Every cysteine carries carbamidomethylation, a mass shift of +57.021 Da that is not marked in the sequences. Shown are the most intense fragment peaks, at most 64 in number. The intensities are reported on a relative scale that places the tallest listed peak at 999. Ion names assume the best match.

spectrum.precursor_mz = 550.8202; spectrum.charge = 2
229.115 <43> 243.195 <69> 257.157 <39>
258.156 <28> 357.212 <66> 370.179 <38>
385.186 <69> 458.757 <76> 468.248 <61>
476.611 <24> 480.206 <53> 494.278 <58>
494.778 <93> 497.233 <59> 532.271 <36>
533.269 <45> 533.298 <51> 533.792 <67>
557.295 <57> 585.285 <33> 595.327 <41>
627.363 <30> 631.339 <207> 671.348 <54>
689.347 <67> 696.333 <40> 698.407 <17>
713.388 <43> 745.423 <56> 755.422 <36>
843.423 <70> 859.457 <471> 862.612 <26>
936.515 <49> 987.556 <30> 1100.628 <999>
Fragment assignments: 1100.628 p, 859.457 y7, 631.339 y5, 357.212 b3, 494.278 y8^2+, 936.515 b8-H2O, 532.271 y4, 987.556 y8, 698.407 b6
Best match: IKDIVEQQK, confident, 99%
Modified residues: none; Chemical formula: C48H85N13O16; Monoisotopic mass: 1099.6237 Da; Mass error: +1.9 ppm; Share of listed intensity explained: 59%; Bonds covered: 6 of 8; Observed mass: 1099.626 Da; Order taken from the database: Q7-K9

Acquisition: Sample source (organism): Flavobacterium johnsoniae. Experimental condition: medium: CYE medium. The proteins underwent trypsin digestion. The experiment used timsTOF Pro as its mass spectrometer.